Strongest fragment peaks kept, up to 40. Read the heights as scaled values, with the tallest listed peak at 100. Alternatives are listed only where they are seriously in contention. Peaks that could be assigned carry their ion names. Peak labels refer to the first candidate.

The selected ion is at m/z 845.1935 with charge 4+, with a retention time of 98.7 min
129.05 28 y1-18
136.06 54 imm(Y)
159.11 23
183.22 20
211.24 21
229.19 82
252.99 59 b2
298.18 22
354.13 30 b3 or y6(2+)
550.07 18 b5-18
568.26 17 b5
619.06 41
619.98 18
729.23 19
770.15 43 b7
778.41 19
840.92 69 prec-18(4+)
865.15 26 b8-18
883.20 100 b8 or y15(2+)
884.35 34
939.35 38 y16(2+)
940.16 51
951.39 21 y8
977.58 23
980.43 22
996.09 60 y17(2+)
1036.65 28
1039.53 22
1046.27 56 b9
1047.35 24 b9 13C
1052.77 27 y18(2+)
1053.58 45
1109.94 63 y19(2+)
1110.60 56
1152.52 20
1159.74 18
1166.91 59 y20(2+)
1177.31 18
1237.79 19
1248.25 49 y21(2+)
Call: DHTTLSDIYLNNIIPRFVQVSEDSGRLFK [strong]
Mods: none | Formula: C151H237N41O47 | Theoretical neutral mass: 3376.7416 Da | Share of listed intensity explained: 58% | Bond coverage: 10 of 28 | Protein match: SLIT-ROBO Rho GTPase-activating protein 2 (Srgap2, Q91Z67) | Protein's organism: Mus musculus

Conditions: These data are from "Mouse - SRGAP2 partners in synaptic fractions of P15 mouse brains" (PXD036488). Species: Mus musculus. Recorded for this sample: strain: Swiss; material: brain synaptic membrane fraction; time: postnatal day 15; extract: co-immunoprecipitation, on-bead tryptic digest. Peptides were generated by digestion with trypsin. Data were collected with HCD fragmentation on Orbitrap Fusion. MS2 resolution: low (0.5 m/z tolerance).